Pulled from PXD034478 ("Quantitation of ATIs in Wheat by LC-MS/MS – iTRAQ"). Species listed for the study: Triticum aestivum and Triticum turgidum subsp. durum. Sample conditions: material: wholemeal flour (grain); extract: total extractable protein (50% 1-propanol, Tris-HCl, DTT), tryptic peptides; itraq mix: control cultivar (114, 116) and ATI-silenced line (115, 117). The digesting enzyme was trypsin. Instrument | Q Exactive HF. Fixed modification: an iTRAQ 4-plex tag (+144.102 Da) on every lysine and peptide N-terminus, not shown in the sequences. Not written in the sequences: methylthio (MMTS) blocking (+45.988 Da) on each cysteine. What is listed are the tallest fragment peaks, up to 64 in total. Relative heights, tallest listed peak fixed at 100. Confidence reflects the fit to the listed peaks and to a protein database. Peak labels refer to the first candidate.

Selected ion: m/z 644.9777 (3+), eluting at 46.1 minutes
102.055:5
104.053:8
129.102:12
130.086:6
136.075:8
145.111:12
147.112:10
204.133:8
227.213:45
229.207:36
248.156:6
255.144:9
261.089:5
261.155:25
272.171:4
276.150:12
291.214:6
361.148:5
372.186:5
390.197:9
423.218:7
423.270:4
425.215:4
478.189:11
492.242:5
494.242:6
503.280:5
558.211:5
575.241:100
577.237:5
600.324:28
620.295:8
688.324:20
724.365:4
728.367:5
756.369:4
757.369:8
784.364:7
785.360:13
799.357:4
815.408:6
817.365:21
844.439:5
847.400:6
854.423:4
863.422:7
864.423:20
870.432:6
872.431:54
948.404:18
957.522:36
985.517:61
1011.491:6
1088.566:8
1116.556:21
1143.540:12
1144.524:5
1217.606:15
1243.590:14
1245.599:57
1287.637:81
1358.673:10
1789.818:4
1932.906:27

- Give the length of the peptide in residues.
  Peptide length = 16 residues.

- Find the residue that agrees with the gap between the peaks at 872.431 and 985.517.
  A gap of 113.086 fits leucine or isoleucine (L/I), residue mass 113.084.

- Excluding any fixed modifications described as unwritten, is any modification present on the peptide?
  No modifications to list.

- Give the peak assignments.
  102.055 immonium E | 104.053 immonium M | 255.144 y2-NH3 | 261.089 internal-ME | 272.171 y2 | 478.189 y4 | 558.211 y5-NH3 | 575.241 y5 | 600.324 b4 | 688.324 y6 | 799.357 y7-H2O | 815.408 b6 | 817.365 y7 | 844.439 a7 | 854.423 b7-H2O | 872.431 b7 | 948.404 y8 | 957.522 a8 | 985.517 b8 | 1088.566 a9 | 1116.556 b9 | 1217.606 a10 | 1245.599 b10 | 1358.673 b11 | 1932.906 precursor

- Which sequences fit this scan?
  SRPDQSGLMELPGCPR [confident, 99%]

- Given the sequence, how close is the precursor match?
  The theoretical m/z is 644.9785, which gives an error of -1.3 ppm.

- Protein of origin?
  Alpha-amylase/trypsin inhibitor CM16 (P16159, Triticum aestivum), residues 92 to 107 (shared; other genes: 3).